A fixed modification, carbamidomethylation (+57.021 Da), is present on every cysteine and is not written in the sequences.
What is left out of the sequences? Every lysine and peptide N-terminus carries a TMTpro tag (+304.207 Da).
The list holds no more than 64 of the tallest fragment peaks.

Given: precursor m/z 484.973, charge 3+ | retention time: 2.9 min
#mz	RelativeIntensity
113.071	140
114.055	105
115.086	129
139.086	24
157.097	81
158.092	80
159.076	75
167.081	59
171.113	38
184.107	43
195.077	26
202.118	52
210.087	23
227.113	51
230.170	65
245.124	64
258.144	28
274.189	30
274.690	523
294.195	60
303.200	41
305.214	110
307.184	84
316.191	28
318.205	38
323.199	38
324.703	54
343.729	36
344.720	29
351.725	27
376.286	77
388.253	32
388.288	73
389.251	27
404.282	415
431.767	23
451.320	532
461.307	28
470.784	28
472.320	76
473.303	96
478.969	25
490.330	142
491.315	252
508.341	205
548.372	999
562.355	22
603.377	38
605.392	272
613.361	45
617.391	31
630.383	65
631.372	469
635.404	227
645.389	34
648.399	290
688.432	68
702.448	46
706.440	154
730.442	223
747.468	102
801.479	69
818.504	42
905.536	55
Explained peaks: [(451.32, "y(1)"), (548.37, "y(2)"), (274.69, "y(2)^2"), (635.40, "y(3)"), (318.21, "y(3)^2"), (706.44, "y(4)"), (404.28, "b(1)"), (491.32, "b(2)"), (648.40, "b(3)"), (324.70, "b(3)^2"), (747.47, "b(4)"), (818.50, "b(5)"), (905.54, "b(6)"), (617.39, "y(3)-H2O"), (688.43, "y(4)-H2O"), (344.72, "y(4)-H2O^2"), (473.30, "b(2)-H2O"), (630.38, "b(3)-H2O"), (631.37, "b(3)-NH3"), (316.19, "b(3)-NH3^2"), (730.44, "b(4)-NH3"), (801.48, "b(5)-NH3"), (376.29, "a(1)"), (478.97, "prec-H2O^3"), (159.08, "AS internal"), (171.11, "VA internal"), (227.11, "SR(cit)-H2O internal"), (245.12, "SR(cit) internal"), (258.14, "VAS internal"), (305.21, "tag ion")]
Rank 1: VSR(cit)VASPK, 0.90
Mods: citrullination on R3
Protein match: Microtubule-associated protein 1B (MAP1B, P46821)
Order not shown by the fragments: none

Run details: Sample: Homo sapiens. Sample conditions: run type: fraction series; material: spinal cord tissue; extract: high-pH reversed-phase peptide fraction; fraction: 05. Digestion was done with trypsin. These are HCD spectra acquired on Orbitrap Astral.